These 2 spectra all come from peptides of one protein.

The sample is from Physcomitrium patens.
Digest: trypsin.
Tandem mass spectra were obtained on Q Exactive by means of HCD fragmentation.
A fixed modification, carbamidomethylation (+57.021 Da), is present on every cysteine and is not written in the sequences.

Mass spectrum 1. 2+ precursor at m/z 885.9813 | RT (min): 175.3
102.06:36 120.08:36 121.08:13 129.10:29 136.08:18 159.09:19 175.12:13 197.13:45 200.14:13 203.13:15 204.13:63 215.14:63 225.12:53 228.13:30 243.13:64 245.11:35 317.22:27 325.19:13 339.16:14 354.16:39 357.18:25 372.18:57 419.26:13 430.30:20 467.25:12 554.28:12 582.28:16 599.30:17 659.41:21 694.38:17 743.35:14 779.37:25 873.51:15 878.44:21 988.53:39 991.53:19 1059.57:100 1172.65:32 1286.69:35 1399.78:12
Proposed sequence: ELELNIADDVTQLIGK (near certain)
What each peak is:
- 204.13: y2
- 317.22: y3
- 430.30: y4
- 659.41: y6
- 873.51: y8
- 988.53: y9
- 1059.57: y10
- 1172.65: y11
- 1286.69: y12
- 1399.78: y13
- 243.13: b2
- 372.18: b3
- 599.30: b5
- 129.10: y1-H2O
- 225.12: b2-H2O
- 354.16: b3-H2O
- 467.25: b4-H2O
- 582.28: b5-NH3
- 694.38: b6-H2O
- 102.06: a1
- 215.14: a2
- 200.14: int(LN-CO)
- 228.13: int(LN)
- 339.16: int(ELN-H2O)
- 357.18: int(ELN)

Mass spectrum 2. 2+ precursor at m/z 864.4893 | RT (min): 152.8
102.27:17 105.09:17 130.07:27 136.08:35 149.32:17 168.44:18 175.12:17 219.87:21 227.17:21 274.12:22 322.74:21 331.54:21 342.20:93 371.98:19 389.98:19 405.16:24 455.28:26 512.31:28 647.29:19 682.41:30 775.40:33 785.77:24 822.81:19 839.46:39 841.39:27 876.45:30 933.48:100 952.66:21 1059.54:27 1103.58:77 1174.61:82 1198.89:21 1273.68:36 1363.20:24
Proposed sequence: IDILVAGIGTGGTVTGAGR (near certain)
What each peak is:
- 775.40: y9
- 876.45: y10
- 933.48: y11
- 1103.58: y13
- 1174.61: y14
- 1273.68: y15
- 342.20: b3
- 455.28: b4
- 682.41: b7
- 227.17: int(IL)

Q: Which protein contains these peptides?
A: Cysteine synthase (LOC112295490, A0A2K1IZX4).

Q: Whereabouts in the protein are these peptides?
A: ELELNIADDVTQLIGK (73-88), IDILVAGIGTGGTVTGAGR (246-264).

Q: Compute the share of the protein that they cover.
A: They cover 9% of the protein, 35 of its 395 residues.